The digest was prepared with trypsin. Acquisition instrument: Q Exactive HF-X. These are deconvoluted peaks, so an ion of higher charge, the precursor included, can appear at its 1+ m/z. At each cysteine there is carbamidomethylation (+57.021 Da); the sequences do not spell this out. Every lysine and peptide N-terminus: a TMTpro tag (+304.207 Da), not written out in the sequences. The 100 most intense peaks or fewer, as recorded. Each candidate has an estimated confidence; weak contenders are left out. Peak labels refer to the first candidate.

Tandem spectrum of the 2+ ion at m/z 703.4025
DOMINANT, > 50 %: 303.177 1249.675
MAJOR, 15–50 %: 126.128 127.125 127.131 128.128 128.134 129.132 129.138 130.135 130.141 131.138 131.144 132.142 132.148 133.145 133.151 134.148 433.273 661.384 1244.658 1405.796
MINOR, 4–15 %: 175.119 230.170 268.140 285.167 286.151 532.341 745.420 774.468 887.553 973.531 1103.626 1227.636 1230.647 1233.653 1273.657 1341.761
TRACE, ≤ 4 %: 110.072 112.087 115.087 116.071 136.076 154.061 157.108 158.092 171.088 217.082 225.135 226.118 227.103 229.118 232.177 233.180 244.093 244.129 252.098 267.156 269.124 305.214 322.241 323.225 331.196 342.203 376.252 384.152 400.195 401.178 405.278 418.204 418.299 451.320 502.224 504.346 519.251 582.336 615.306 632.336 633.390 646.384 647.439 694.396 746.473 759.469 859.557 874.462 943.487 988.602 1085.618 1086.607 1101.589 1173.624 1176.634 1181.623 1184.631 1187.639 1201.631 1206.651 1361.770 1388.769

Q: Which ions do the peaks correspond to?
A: 112.087 -> immonium R-NH3 | 126.128 -> reporter ion | 127.125 -> reporter ion | 127.131 -> reporter ion | 128.128 -> reporter ion | 128.134 -> reporter ion | 129.132 -> reporter ion | 129.138 -> reporter ion | 130.135 -> reporter ion | 130.141 -> reporter ion | 131.138 -> reporter ion | 131.144 -> reporter ion | 132.142 -> reporter ion | 132.148 -> reporter ion | 133.145 -> reporter ion | 133.151 -> reporter ion | 134.148 -> reporter ion | 157.108 -> y1-H2O | 158.092 -> y1-NH3 | 175.119 -> y1 | 217.082 -> internal TN(deam) | 229.118 -> internal VE | 244.093 -> internal N(deam)Q | 285.167 -> y2-H2O | 286.151 -> y2-NH3 | 303.177 -> y2 | 305.214 -> cleaved tag | 342.203 -> internal VEL | 400.195 -> y3-H2O | 401.178 -> y3-NH3 | 405.278 -> a1 | 418.204 -> y3 | 433.273 -> b1 | 502.224 -> y4-NH3 | 504.346 -> a2 | 519.251 -> y4 | 532.341 -> b2 | 615.306 -> y5-NH3 | 632.336 -> y5 | 633.390 -> a3 | 661.384 -> b3 | 694.396 -> prec-H2O 2+ | 745.420 -> y6 | 746.473 -> a4 | 774.468 -> b4 | 859.557 -> a5 | 874.462 -> y7 | 887.553 -> b5 | 973.531 -> y8 | 988.602 -> b6 | 1085.618 -> b7-H2O | 1086.607 -> b7-NH3 | 1103.626 -> b7 | 1405.796 -> prec

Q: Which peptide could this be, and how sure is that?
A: QVELLTN(deam)QR
Estimated probability: 99%

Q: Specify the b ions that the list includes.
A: b1, b2, b3, b4, b5, b6 and b7.

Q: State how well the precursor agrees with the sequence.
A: The calculated m/z equals 703.4021; accordingly, the error equals +0.5 ppm.